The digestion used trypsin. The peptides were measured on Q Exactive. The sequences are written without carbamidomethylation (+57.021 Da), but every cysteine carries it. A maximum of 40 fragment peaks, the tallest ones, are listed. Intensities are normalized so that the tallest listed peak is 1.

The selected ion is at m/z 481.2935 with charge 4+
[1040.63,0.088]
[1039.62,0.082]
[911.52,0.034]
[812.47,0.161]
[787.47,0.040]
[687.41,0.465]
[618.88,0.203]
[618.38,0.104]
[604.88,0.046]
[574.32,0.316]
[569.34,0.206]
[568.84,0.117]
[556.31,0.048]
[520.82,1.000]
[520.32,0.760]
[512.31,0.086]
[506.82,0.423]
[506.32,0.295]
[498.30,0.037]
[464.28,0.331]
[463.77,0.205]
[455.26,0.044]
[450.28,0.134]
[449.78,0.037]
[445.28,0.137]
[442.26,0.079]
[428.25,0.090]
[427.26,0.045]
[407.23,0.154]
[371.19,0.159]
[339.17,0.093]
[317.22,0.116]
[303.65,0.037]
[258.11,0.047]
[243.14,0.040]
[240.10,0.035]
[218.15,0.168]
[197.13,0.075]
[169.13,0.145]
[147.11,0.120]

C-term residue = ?
K, that is, lysine.

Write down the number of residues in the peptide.
The peptide is 17 residues long.

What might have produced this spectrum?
{"KVSNIRDLLPVLEQVAK": "99%"}

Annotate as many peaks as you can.
520.32 b9++ | 687.41 y6 | 574.32 y5 | 463.77 b8++ | 218.15 y2 | 371.19 LEQ internal | 407.23 b7++ | 169.13 PV-CO internal | 445.28 y4 | 450.28 b12+++ | 147.11 y1 | 568.84 b10++ | 317.22 y3 | 618.38 b11++ | 428.25 y4-NH3 | 1040.63 b9 isotope | 1039.62 b9 | 442.26 y8++ | 197.13 PV internal | 556.31 y5-H2O | 258.11 EQ internal | 427.26 y4-H2O | 455.26 b8-NH3++ | 243.14 LE internal | 498.30 IRDL internal | 240.10 EQ-H2O internal

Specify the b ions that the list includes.
b7, b8, b9, b10, b11 and b12.

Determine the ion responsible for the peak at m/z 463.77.
The peak at m/z 463.77 comes from b8++, that is, the first 8 residues (KVSNIRDL), charge 2+.